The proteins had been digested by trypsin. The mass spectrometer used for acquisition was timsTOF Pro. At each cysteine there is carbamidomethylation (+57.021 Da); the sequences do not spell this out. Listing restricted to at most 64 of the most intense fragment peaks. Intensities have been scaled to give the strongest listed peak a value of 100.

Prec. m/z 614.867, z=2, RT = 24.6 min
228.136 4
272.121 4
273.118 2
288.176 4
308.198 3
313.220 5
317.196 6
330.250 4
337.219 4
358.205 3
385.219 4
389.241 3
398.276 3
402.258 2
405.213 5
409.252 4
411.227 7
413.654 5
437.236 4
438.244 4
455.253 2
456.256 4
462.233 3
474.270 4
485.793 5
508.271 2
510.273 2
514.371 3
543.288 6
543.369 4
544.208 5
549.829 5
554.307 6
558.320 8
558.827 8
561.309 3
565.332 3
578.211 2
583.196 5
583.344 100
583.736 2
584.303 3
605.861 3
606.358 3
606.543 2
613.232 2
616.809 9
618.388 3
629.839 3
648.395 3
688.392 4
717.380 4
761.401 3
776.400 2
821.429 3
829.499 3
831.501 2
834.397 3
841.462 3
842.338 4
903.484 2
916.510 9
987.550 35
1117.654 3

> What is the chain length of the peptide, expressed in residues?
Peptide length = 11 residues.

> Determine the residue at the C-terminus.
The residue is lysine (K).

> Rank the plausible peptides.
IKASFVPPLEK, probability 0.98

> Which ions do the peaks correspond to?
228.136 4 ?
272.121 4 ?
273.118 2 ?
288.176 4 ?
308.198 3 int. PPL
313.220 5 b3
317.196 6 ?
330.250 4 ?
337.219 4 ?
358.205 3 ?
385.219 4 ?
389.241 3 y3
398.276 3 ?
402.258 2 ?
405.213 5 int. ASFV
409.252 4 ?
411.227 7 ?
413.654 5 ?
437.236 4 int. PPLE
438.244 4 ?
455.253 2 ?
456.256 4 ?
462.233 3 ?
474.270 4 ?
485.793 5 ?
508.271 2 ?
510.273 2 ?
514.371 3 ?
543.288 6 ?
543.369 4 ?
544.208 5 ?
549.829 5 ?
554.307 6 ?
558.320 8 y10^2
558.827 8 ?
561.309 3 ?
565.332 3 y5-H2O
578.211 2 ?
583.196 5 ?
583.344 100 y5
583.736 2 ?
584.303 3 ?
605.861 3 prec-H2O^2
606.358 3 prec-NH3^2
606.543 2 ?
613.232 2 ?
616.809 9 ?
618.388 3 ?
629.839 3 ?
648.395 3 ?
688.392 4 ?
717.380 4 ?
761.401 3 ?
776.400 2 ?
821.429 3 ?
829.499 3 ?
831.501 2 ?
834.397 3 ?
841.462 3 ?
842.338 4 ?
903.484 2 ?
916.510 9 y8
987.550 35 y9
1117.654 3 ?

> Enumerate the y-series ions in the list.
y3, y5, y8, y9 and y10.

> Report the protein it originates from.
Serpin family F member 1 (SERPINF1, A0AC11ES69), residues 169 to 179; number of other genes with the same peptide: 1.

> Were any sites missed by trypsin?
The peptide has 1, after K2.

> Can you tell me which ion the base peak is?
m/z 583.344, ion y5, the last 5 residues (PPLEK), charge 1+.